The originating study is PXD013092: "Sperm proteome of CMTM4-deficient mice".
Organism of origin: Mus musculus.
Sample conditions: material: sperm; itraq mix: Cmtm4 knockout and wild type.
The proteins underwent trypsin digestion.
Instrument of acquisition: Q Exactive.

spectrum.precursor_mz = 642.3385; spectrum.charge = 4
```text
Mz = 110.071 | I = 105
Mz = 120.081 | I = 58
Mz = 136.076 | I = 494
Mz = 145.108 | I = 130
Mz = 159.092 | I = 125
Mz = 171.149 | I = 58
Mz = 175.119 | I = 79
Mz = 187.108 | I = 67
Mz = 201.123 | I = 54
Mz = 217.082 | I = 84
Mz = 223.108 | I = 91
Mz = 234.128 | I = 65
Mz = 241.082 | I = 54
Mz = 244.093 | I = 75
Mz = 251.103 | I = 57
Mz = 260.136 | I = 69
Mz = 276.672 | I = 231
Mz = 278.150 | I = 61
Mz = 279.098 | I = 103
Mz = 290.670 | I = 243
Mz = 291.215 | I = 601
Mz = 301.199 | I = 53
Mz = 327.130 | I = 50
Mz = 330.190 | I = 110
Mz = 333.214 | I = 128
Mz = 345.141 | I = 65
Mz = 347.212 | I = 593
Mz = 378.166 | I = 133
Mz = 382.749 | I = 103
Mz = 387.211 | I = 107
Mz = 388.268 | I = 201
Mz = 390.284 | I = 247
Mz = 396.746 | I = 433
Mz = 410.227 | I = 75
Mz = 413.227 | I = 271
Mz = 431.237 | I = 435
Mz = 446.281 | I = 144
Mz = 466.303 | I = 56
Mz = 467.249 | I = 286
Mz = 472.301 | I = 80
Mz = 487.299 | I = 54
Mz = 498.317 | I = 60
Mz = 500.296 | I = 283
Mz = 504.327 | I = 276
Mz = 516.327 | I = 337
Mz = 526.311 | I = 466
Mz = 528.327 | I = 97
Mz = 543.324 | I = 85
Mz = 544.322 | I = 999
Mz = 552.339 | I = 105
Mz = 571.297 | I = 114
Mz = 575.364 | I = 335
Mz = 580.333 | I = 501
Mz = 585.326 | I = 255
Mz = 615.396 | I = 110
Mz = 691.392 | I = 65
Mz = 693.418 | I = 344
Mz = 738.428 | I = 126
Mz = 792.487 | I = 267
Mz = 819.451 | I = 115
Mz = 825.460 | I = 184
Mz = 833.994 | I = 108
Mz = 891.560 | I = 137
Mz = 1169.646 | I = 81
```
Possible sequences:
  (itraq4)-GAHGIIVVYDVTDQESYANVK(itraq4) (0.99)
Formula: C109[13C]6H180N28[15N]2O36; Monoisotopic mass: 2565.3319 Da; Bond coverage: 13 of 20; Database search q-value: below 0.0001; Protein: Ras-related protein Rab-1B (Rab1b, Q9D1G1); Measured neutral mass: 2565.325 Da; Order not shown by the fragments: G1-H3, Y9-D10, V11-E15
Fragment annotation: Imm-H (110.071) | Imm-Y (136.076) | intact tag (145.108) | int VT (201.123) | int TD (217.082) | int SY-28 (223.108) | b4^2+ (234.128) | int DQ (244.093) | int SY (251.103) | int YD (279.098) | b5^2+ (290.670) | y1 (291.215) | int TDQ-18 (327.130) | int TDQ (345.141) | b6^2+ (347.212) | int VYD (378.166) | y2 (390.284) | b7^2+ (396.746) | b3 (410.227) | b8^2+ (446.281) | b4 (467.249) | y3-17 (487.299) | y3 (504.327) | a5 (552.339) | y4 (575.364) | b5 (580.333) | b10^2+ (585.326) | b6 (693.418) | y5 (738.428) | b7 (792.487) | y6 (825.460) | b8 (891.560) | b10 (1169.646)